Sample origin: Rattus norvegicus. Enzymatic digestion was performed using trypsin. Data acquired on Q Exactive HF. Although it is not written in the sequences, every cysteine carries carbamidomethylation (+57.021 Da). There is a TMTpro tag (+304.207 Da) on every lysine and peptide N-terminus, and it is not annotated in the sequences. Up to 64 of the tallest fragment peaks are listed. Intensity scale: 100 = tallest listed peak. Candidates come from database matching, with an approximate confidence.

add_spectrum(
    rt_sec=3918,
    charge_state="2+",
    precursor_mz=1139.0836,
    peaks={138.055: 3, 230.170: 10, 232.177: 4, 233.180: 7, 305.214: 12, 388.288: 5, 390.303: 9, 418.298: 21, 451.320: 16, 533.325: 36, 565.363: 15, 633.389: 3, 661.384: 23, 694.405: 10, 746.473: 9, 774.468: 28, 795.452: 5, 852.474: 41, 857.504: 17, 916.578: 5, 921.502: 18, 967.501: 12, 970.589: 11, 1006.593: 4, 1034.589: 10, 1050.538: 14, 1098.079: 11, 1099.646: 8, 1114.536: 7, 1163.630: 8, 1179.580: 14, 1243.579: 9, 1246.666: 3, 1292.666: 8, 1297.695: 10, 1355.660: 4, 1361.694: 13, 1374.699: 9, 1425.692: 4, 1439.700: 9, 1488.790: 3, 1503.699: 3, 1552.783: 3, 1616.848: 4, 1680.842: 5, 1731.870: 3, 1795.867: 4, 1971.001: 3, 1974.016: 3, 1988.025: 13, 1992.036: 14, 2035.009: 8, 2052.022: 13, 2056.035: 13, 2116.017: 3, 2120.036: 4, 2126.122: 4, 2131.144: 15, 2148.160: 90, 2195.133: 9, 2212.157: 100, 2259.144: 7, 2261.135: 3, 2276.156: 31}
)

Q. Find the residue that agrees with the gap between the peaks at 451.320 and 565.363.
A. The peaks are 114.043 apart, matching asparagine (N) with residue mass 114.043.

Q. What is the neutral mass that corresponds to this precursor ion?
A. 2276.153 Da, calculated as (m/z − 1.00728) × 2.

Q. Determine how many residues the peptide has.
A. 14 residues long.

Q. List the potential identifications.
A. IDQLM[+15.9949]IEM[+15.9949]DGTENK
Conf.: secure
Alternatives: none

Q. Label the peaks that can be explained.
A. 451.320 = y_1, 565.363 = y_2, 694.405 = y_3, 795.452 = y_4, 852.474 = y_5, 967.501 = y_6, 1114.536 = y_7, 1243.579 = y_8, 1503.699 = y_10, 418.298 = b_1, 533.325 = b_2, 661.384 = b_3, 774.468 = b_4, 921.502 = b_5, 1034.589 = b_6, 1163.630 = b_7, 1425.692 = b_9, 1050.538 = y_7-CH4SO, 1179.580 = y_8-CH4SO, 1439.700 = y_10-CH4SO, 1552.783 = y_11-CH4SO, 1680.842 = y_12-CH4SO, 1795.867 = y_13-CH4SO, 857.504 = b_5-CH4SO, 970.589 = b_6-CH4SO, 1246.666 = b_8-CH4SO, 1292.666 = b_8-H2O, 1361.694 = b_9-CH4SO, 390.303 = a_1, 633.389 = a_3, 746.473 = a_4, 1006.593 = a_6, 305.214 = cleaved tag

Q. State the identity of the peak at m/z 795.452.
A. m/z 795.452 is y_4: the last 4 residues (TENK), charge 1+.

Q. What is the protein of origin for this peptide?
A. Alpha-enolase (Eno1, P04764), residues 90 to 103; it is shared, with other genes numbering 4.

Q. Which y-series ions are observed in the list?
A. y1, y2, y3, y4, y5, y6, y7, y8 and y10.

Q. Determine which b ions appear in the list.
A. b1, b2, b3, b4, b5, b6, b7 and b9.